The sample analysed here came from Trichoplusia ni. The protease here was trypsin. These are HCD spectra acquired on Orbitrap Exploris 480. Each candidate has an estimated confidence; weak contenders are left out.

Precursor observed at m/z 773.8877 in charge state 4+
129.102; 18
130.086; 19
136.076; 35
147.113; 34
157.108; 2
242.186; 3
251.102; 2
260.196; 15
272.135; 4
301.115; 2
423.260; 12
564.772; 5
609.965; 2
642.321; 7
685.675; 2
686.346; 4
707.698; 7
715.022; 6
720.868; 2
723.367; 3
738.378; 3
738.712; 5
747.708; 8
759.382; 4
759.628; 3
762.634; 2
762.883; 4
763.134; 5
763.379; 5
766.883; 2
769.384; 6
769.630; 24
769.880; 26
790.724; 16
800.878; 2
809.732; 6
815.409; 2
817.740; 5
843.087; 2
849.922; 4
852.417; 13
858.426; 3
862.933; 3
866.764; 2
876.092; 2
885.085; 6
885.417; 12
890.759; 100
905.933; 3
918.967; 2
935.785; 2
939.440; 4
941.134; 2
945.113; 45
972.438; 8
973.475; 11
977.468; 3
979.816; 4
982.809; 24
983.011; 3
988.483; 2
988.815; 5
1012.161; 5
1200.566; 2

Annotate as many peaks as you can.
ion	m/z
b23+++	890.76
b24+++	945.11
immonium Y	136.08
y1	147.11
precursor-NH3++++ iso1	769.88
b25+++	982.81
precursor-NH3++++	769.63
y1-NH3	130.09
y1-H2O	129.10
b20+++	790.72
y2	260.20
y7	852.42
y3	423.26
b19+++	747.71
b8	972.44
y18+++	707.70
b5	642.32
precursor-H2O++++	769.38
b21+++	809.73
y21+++	817.74
b9++	564.77
b2	272.14
y13-NH3++	738.38
b15-NH3++	905.93
y6	723.37
y2-H2O	242.19
b17+++	685.68
y24+++	941.13
b15+++	609.97
y16++	918.97
b13++	800.88
internal GQD	301.12
b12++	720.87

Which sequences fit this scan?
- RDQIETNDRQLAC[Carbamidomethyl]ARINSVEGQDYLK (99%)

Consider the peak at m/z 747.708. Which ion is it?
The signal at m/z 747.708 is annotated b19+++: the first 19 residues (RDQIETNDRQLACARINSV), charge 3+.